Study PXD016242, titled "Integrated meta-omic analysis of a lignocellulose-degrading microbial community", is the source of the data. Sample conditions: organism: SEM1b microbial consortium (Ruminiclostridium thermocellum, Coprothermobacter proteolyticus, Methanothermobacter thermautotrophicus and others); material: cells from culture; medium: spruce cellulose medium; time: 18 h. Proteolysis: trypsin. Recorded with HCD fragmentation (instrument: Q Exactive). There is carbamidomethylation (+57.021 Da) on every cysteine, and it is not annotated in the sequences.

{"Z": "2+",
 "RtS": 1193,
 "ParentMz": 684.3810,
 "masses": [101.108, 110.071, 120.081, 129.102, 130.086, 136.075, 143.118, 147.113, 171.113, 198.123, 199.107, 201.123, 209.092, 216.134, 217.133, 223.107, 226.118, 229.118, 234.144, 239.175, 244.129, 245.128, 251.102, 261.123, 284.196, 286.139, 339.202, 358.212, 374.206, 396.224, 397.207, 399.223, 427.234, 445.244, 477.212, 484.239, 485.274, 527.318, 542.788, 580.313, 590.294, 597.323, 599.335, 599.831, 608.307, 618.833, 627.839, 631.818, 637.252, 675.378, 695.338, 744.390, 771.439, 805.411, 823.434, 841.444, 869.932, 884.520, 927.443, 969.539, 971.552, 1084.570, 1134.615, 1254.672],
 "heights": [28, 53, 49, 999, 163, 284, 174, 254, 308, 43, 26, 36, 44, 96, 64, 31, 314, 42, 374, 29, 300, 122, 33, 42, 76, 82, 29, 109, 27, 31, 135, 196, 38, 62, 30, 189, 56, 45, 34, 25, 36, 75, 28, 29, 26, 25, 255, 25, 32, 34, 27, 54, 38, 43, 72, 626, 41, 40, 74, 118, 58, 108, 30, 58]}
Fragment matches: imm. K (101.108), imm. F (120.081), y1-H2O (129.102), y1-NH3 (130.086), imm. Y (136.075), a2 (143.118), y1 (147.113), b2 (171.113), internal-LS (201.123), y2-H2O (216.134), internal-PF-CO (217.133), internal-SY-CO (223.107), internal-LD (229.118), y2 (234.144), internal-DK (244.129), internal-PF (245.128), internal-SY (251.102), b3 (284.196), internal-GLD (286.139), internal-PFL (358.212), y3 (397.207), b4 (399.223), internal-PFLS (445.244), y4 (484.239), y8(2+) (485.274), b5 (527.318), y9(2+) (542.788), y5 (597.323), internal-PFLSY (608.307), y11-H2O(2+) (618.833), y11(2+) (627.839), p-H2O(2+) (675.378), internal-PFLSYS (695.338), y6 (744.390), b7 (771.439), y7-H2O (823.434), y7 (841.444), b8 (884.520), y8 (969.539), b9 (971.552), y9 (1084.570), b10 (1134.615), y11 (1254.672)
Likeliest peptide: IGLDKPFLSYSK
Confidence in the match: secure, 99%
Molecular formula: C65H102N14O18; Error: -1.6 ppm; Bond coverage: 11 of 11; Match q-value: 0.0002; Organism: Coprothermobacter proteolyticus